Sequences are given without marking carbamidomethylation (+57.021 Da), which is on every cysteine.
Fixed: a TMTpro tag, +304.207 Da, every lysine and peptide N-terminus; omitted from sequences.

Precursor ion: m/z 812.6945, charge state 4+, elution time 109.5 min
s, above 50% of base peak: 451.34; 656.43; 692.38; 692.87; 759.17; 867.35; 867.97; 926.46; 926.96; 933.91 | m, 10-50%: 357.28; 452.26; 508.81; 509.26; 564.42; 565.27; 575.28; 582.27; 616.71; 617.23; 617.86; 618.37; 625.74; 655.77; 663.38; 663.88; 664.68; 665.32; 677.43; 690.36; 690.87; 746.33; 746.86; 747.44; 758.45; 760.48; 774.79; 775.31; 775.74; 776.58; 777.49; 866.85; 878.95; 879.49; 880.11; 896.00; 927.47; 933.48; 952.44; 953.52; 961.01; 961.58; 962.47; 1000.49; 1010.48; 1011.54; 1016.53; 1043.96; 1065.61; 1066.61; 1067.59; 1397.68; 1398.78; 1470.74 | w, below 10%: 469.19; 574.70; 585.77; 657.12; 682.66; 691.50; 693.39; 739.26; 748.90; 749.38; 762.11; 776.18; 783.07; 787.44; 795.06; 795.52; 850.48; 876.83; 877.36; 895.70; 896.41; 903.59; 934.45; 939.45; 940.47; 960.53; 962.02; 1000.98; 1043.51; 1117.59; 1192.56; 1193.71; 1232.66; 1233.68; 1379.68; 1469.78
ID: DGSFDLACSAYGALPFVAEPVLVLK, 90%
Molecular formula: C138[13C]14H237N29[15N]4O42S
Intensity explained: 15%
Bond coverage: 8 of 24
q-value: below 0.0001
Taxon: Streptomyces formicae
Explained peaks: 451.34 = y1; 867.35 = b14^2; 758.45 = y11^2 or y4-H2O; 564.42 = y2 or b3; 879.49 = y14^2; 961.01 = y15^2; 452.26 = y1 isotope; 663.38 = y3; 1010.48 = b7; 850.48 = y13^2; 939.45 = b6

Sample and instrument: Species of origin: Streptomyces formicae. Experimental condition: material: whole-cell biomass; medium: SFM agar; time: 5 days growth. Peptides were produced with trypsin as the protease. How were the spectra acquired? On Orbitrap Eclipse, using CID. Fragment tolerance: 0.5 m/z.